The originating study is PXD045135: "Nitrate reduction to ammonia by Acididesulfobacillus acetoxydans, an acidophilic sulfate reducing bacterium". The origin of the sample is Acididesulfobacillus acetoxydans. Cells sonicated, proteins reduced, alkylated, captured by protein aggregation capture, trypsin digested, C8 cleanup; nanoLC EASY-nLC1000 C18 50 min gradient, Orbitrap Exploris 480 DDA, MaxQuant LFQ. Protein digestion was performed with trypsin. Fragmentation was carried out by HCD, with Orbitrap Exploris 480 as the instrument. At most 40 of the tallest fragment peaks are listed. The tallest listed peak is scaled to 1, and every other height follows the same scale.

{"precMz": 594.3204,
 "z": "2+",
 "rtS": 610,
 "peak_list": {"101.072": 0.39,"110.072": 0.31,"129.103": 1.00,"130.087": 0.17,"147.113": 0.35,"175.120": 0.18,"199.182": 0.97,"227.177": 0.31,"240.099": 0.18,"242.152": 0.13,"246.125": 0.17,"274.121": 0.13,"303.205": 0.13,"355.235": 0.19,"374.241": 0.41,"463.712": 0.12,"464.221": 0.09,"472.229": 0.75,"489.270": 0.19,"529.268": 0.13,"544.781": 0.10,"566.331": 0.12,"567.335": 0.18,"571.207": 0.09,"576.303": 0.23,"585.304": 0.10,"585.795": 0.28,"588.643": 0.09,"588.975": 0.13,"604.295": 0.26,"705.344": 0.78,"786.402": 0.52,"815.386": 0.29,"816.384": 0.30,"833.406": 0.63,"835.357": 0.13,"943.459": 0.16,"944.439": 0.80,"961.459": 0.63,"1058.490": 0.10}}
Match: LLQQTDDAGVK
Certainty: high, 99%
Mods: none
Elemental formula: C50H86N14O19
Precursor mass error: +5.8 ppm
Share of listed intensity explained: 74%
Bonds covered: 8 of 10
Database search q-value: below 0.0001
Protein's organism: Acididesulfobacillus acetoxydans
Annotation:
y1: 147.113
y3: 303.205
y4: 374.241
y5: 489.270
y6: 604.295
y7: 705.344
y8: 833.406
y9: 961.459
b2: 227.177
b3: 355.235
y1-18: 129.103
y1-17: 130.087
y8-18: 815.386
y8-17: 816.384
y9-18: 943.459
y9-17: 944.439
y9-18^2+: 472.229
y10-17^2+: 529.268
b5-18: 566.331
a2: 199.182
internal LQ: 242.152
imm Q: 101.072